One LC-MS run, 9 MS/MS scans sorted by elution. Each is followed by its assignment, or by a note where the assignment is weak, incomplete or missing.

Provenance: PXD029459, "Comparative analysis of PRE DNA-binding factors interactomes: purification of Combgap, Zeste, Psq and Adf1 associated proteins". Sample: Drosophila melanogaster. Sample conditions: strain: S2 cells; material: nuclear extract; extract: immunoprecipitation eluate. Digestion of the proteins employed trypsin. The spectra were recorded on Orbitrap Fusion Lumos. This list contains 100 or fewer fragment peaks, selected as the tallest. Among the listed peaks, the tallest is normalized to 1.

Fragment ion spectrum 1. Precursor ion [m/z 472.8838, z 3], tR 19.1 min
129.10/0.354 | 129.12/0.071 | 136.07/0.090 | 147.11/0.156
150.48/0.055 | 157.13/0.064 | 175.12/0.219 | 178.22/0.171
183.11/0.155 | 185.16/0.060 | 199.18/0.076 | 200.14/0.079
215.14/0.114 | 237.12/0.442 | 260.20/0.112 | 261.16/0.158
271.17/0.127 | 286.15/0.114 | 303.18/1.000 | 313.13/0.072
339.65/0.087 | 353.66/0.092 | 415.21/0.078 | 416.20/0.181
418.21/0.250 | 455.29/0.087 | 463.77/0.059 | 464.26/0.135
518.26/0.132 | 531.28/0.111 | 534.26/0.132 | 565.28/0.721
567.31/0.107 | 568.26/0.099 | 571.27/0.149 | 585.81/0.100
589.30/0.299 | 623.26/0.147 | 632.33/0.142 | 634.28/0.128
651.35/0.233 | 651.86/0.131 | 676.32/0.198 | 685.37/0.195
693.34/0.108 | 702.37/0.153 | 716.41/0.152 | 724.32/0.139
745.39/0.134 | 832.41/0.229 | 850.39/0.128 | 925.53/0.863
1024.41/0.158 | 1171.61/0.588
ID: TYKDDTQFDQR, high, 90%
Modified residues: none | Chemical formula: C60H89N17O23 | Cleavages seen: 6 of 10 | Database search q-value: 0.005 | Species: Drosophila melanogaster | Observed mass: 1415.630 Da | Order taken from the database: T1-D5
Fragment ions:
136.07,imm. Y
175.12,y1
237.12,a2
286.15,y2-NH3
303.18,y2
353.66,b6-H2O^2+
418.21,y3
565.28,y4
568.26,y9-NH3^2+
623.26,b5
693.34,y5
724.32,b6

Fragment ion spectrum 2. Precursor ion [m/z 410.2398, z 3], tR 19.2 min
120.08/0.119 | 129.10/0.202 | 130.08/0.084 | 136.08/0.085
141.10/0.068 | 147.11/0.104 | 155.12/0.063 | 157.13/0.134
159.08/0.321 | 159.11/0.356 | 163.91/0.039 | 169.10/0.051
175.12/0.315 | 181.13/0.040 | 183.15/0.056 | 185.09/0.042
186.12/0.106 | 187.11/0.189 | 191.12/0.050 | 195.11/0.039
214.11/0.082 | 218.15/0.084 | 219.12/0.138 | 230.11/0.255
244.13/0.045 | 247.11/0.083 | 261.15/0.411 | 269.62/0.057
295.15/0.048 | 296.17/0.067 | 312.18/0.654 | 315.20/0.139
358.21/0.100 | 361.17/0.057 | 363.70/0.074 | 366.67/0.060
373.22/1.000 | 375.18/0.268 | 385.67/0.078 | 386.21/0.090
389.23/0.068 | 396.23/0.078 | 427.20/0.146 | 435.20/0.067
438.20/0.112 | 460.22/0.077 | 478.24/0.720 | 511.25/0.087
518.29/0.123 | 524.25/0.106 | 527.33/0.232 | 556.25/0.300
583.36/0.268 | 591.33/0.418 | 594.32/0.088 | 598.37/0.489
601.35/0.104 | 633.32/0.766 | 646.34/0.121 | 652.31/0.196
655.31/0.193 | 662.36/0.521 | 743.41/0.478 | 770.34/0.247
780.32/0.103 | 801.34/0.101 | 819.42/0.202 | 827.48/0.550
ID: KKYEPPIPTR, very low, 30%; or other, moderate, 70%
Observed mass: 1227.698 Da
Fragment ions:
129.10,b2^2+
136.08,imm. Y
175.12,y1
363.70,b6-NH3^2+
373.22,y3
396.23,y7-H2O^2+
478.24,y8-NH3^2+
583.36,y5
743.41,b6
Likely co-fragmented peptide: M[Oxidation]VNVDVEDHR, charge 3, m/z 410.52; its peaks: b2 247.11, y2 312.18, y3 427.20, y4 556.25, y5 655.31, y6 770.34

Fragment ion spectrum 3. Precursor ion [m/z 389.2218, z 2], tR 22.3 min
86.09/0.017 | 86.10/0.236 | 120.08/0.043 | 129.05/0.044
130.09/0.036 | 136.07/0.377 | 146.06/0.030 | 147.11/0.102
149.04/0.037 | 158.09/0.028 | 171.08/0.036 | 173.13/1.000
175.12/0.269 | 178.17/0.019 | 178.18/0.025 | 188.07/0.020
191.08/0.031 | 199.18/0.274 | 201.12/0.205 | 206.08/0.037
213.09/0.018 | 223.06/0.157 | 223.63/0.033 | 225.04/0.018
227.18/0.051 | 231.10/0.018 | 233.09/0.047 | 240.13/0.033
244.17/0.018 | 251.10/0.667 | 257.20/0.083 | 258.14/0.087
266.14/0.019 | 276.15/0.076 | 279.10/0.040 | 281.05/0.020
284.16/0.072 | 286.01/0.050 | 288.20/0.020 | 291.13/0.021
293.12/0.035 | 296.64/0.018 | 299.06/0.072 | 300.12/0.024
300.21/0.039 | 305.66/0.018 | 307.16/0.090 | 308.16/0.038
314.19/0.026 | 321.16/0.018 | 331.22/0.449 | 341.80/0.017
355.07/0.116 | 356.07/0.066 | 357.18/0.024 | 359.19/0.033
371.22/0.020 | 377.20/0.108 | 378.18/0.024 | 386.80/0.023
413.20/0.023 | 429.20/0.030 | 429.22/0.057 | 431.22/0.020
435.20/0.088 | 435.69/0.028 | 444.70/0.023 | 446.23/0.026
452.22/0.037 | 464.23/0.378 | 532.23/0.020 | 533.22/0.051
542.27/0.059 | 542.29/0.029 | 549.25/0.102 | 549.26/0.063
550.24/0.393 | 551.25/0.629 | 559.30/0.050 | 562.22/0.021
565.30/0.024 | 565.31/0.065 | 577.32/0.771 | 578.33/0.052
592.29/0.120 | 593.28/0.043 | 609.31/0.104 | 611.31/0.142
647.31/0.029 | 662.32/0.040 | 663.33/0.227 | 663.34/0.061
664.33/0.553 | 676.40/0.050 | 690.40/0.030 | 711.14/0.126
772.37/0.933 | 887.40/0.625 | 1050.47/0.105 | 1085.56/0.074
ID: SLLSTEK, high, 95%
Modified residues: none | Chemical formula: C33H60N8O13 | Cleavages seen: 6 of 6 | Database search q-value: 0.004 | Species: Drosophila melanogaster | Observed mass: 776.429 Da | Order taken from the database: none
Fragment ions:
86.10,imm. L/I
130.09,y1-NH3
147.11,y1
173.13,a2
201.12,b2
258.14,y2-H2O
276.15,y2
359.19,y3-H2O
377.20,y3
446.23,y4-H2O
464.23,y4
559.30,y5-H2O
577.32,y5
690.40,y6

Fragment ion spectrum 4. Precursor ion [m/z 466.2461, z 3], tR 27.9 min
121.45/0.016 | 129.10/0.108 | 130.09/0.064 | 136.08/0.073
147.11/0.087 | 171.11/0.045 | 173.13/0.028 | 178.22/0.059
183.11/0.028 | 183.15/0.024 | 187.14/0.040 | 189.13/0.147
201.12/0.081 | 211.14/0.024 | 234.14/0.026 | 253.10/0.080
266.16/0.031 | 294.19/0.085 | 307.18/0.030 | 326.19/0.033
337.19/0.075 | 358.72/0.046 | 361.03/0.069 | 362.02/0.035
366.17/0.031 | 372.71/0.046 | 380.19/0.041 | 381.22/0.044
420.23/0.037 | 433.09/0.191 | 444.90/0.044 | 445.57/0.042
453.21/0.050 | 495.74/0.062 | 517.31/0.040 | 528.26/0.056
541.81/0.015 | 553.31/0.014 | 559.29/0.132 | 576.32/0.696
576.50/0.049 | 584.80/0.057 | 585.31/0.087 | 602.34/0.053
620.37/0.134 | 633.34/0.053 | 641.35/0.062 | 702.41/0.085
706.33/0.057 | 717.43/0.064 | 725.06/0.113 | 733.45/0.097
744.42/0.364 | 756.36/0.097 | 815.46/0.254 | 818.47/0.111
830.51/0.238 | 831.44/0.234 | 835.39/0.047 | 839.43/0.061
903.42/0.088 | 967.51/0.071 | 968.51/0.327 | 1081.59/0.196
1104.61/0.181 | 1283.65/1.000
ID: ISDIHEASLHFK, high, 95%
Modified residues: none | Chemical formula: C63H97N17O19 | Cleavages seen: 7 of 11 | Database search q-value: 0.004 | Species: Drosophila melanogaster | Observed mass: 1395.716 Da | Order taken from the database: E6-H10
Fragment ions:
129.10,y1-H2O
130.09,y1-NH3
147.11,y1
173.13,a2
183.11,b2-H2O
201.12,b2
294.19,y2
307.18,y5-H2O^2+
453.21,internal SDIH
831.44,y7
968.51,y8
1081.59,y9
1283.65,y11

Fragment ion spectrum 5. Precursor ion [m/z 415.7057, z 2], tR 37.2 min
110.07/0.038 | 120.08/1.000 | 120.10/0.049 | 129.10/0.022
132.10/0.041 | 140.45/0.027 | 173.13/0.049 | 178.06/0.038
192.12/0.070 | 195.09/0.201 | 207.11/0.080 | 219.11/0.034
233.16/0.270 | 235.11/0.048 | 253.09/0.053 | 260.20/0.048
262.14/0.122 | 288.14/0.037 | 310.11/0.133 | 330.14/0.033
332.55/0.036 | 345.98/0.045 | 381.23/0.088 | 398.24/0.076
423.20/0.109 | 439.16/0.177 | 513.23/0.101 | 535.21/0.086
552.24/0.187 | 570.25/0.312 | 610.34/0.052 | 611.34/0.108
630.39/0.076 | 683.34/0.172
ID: FLGHDEL, moderate, 80%; or other, very low, 20%
Observed mass: 829.397 Da
Fragment ions:
110.07,imm. H
120.08,imm. F
132.10,y1
195.09,internal GH
233.16,a2
253.09,internal HD
310.11,internal GHD
513.23,y4
552.24,y5-H2O
570.25,y5
683.34,y6

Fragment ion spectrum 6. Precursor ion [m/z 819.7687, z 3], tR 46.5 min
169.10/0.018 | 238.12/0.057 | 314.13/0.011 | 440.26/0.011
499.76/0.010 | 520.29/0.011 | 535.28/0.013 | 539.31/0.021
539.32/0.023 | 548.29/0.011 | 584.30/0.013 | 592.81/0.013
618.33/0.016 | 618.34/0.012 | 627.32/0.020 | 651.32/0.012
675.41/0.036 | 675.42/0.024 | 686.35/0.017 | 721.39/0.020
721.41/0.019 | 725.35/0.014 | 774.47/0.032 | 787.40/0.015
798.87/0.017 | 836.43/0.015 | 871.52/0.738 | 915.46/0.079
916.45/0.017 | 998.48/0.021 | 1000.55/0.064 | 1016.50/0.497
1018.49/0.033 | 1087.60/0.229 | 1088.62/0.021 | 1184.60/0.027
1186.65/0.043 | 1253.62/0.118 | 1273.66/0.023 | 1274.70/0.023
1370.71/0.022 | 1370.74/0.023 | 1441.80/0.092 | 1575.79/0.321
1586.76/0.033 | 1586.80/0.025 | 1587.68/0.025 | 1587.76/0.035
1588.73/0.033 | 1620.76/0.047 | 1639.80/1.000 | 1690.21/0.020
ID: unassigned
Observed mass: 2456.284 Da

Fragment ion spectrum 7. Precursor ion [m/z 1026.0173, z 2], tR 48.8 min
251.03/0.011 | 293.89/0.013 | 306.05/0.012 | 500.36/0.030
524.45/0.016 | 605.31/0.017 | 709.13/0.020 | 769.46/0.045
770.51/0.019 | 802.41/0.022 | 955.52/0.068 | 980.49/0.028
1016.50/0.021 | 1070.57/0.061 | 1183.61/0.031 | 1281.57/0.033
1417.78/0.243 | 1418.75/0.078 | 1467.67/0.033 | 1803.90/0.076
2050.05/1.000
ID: no confident match
Observed mass: 2050.020 Da

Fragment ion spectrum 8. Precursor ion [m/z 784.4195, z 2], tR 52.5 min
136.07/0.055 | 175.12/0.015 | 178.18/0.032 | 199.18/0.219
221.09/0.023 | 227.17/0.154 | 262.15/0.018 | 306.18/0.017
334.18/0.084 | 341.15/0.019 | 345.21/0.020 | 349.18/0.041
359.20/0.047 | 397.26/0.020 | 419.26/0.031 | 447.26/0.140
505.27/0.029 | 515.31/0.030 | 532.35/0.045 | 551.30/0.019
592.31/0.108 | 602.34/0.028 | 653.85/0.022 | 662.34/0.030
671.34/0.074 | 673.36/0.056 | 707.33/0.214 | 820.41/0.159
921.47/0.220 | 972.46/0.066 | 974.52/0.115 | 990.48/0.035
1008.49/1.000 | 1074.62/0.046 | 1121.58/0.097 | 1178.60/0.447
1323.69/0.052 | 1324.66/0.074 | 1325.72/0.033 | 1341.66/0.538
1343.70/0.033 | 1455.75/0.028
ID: no confident match
Observed mass: 1566.824 Da

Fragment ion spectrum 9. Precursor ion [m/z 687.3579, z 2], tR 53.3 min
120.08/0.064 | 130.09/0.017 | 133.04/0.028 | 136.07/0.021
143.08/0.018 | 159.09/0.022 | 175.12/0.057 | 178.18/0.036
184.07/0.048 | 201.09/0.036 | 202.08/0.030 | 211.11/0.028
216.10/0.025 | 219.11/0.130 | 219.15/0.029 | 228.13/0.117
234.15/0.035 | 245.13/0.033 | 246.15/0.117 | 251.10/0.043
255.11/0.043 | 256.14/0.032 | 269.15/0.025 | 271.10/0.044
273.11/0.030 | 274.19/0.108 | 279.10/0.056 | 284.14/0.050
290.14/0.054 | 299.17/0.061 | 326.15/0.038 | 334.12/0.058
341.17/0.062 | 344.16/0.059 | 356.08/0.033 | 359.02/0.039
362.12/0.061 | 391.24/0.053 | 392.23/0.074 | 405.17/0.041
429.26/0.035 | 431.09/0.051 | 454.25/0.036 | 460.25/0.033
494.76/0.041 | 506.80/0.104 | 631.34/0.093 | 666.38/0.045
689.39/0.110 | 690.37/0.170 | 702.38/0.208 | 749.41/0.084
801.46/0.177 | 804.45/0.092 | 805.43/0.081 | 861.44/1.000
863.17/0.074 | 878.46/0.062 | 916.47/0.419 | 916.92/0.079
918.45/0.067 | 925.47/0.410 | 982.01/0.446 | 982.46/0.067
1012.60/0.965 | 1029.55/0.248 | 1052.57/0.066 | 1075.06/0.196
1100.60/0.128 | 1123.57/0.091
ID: not identified
Observed mass: 1372.701 Da